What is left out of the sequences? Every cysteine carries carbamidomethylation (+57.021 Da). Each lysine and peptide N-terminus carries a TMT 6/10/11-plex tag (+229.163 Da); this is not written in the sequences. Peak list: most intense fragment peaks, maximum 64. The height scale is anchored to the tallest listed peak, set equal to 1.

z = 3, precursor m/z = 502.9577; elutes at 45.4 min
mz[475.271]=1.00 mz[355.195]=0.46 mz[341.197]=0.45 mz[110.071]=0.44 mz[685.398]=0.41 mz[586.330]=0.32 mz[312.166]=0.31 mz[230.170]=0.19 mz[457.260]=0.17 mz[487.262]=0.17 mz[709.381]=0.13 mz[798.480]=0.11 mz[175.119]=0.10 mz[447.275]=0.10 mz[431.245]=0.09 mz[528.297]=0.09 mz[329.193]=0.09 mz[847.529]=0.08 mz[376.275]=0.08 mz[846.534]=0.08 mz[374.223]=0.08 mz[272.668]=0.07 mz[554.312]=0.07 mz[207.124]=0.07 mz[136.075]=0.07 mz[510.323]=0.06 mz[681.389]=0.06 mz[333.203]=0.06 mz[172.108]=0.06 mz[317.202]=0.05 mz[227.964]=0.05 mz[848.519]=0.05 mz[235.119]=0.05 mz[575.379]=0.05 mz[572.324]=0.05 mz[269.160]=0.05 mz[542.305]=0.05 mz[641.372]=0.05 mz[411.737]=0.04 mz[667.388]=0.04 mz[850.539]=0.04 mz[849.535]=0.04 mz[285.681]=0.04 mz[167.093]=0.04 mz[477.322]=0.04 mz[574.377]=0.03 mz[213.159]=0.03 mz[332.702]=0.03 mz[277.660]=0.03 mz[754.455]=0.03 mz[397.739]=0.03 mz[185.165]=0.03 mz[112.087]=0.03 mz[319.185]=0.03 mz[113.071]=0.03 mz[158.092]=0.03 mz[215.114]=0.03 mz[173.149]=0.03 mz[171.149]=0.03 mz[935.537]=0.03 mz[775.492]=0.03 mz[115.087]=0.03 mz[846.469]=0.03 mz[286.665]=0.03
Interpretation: SGTPHIVVGTPGR
Confidence in the match: very strong, 99%
Chemical formula: C63[13C]4H112N19[15N]O19
Calculated mass: 1505.8517 Da
Intensity explained: 70%
Bond coverage: 10 of 12
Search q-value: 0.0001
Precursor neutral mass: 1505.851 Da
Peak labels: {"y1": 175.119, "y3": 329.193, "y5": 487.262, "y6": 586.330, "y7": 685.398, "y8": 798.480, "y9": 935.537, "b1": 317.202, "b2": 374.223, "b3": 475.271, "b4": 572.324, "b5": 709.381, "b5++": 355.195, "b6++": 411.737, "y1-NH3": 158.092, "y2-NH3": 215.114, "y3-NH3": 312.166, "y7-H2O": 667.388, "b3-H2O": 457.260, "b4-H2O": 554.312, "a3": 447.275, "a5": 681.389, "int. IV-CO": 185.165, "int. PH-CO": 207.124, "int. IV": 213.159, "int. PH": 235.119, "imm H": 110.071, "imm R-NH3": 112.087, "whole tag": 230.170}

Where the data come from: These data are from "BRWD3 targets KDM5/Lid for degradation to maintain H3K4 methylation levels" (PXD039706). This sample is of Drosophila melanogaster origin. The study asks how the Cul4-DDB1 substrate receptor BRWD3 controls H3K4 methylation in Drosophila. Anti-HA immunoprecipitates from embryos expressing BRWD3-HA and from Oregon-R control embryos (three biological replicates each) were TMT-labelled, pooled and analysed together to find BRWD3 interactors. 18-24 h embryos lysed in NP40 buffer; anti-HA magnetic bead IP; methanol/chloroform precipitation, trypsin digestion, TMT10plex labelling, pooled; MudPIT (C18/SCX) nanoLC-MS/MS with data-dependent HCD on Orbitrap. Sample conditions: material: embryos; time: 18-24 h after egg laying; extract: anti-HA immunoprecipitation; mixed conditions: BRWD3-HA IP and Oregon-R control IP, 3 replicates each. For digestion, trypsin was used. These are HCD spectra acquired on Orbitrap Fusion.